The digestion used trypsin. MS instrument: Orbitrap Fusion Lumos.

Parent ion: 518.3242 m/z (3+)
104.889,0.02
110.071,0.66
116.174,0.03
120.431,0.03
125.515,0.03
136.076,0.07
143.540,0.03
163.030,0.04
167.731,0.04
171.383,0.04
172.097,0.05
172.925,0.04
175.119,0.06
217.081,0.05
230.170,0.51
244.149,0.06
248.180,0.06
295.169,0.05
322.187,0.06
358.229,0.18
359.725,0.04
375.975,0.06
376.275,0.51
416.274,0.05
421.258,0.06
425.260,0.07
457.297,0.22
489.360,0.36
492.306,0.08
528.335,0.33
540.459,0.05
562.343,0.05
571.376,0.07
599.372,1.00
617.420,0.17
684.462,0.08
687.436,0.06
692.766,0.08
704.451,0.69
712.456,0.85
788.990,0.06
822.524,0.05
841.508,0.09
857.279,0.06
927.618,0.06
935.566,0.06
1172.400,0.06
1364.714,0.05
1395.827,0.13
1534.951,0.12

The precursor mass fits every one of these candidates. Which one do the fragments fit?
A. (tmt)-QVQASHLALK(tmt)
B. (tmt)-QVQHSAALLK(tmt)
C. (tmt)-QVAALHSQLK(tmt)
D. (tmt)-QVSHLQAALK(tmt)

C = (tmt)-QVAALHSQLK(tmt). Number of matched b and y ions: 4 for A, 5 for B, 12 for C and 4 for D.

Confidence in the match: 99%
Fragment assignments:
599.372 b4
712.456 b5
704.451 y4
110.071 imm(H)
376.275 y1
230.170 intact tag
489.360 y2
528.335 b3
457.297 b2
358.229 b1
617.420 y3
841.508 y5
684.462 a5
571.376 a4
425.260 b6^2
421.258 y5^2
322.187 int. ALH